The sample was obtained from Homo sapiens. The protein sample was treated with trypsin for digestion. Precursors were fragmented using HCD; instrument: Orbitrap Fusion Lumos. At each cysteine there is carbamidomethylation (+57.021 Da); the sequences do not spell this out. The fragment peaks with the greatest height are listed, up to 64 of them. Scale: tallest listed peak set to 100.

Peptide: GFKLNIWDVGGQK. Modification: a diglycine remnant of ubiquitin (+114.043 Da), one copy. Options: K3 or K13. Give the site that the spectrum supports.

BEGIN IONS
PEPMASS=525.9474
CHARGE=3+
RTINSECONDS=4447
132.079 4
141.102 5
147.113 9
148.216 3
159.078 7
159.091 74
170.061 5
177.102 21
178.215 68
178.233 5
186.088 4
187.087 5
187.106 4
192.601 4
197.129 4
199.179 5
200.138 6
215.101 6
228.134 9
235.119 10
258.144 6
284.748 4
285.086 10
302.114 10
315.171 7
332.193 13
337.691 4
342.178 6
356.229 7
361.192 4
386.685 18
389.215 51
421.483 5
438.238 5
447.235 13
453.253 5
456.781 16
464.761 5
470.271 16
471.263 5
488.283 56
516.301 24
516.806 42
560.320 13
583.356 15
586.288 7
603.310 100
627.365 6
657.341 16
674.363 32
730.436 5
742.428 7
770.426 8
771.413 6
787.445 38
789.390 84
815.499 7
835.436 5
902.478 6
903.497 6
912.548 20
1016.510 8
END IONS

When tested against y5 at 488.283, y6 at 603.310 and y7 at 789.390, the placement at K3 holds and the placement at K13 does not. Site = K3; peptide = GFK(gg)LNIWDVGGQK.

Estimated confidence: confident, 99%
Ions assigned:
y1: 147.113
y3: 332.193
y4: 389.215
y5: 488.283
y6: 603.310
y7: 789.390
y8: 902.478
y9: 1016.510
b3: 447.235
b4: 560.320
b5: 674.363
b6: 787.445
y2-17: 258.144
y6-17: 586.288
y7-17^2: 386.685
b2-18: 187.087
b5-17: 657.341
b6-17: 770.426
a2: 177.102
int(GQ): 186.088
int(DV-28): 187.106
int(LN-28): 200.138
int(DV): 215.101
int(LN): 228.134
int(WD): 302.114
int(VGGQ): 342.178
int(K(gg)L): 356.229
int(K(gg)LN): 470.271
int(K(gg)LNI): 583.356
Imm-W: 159.091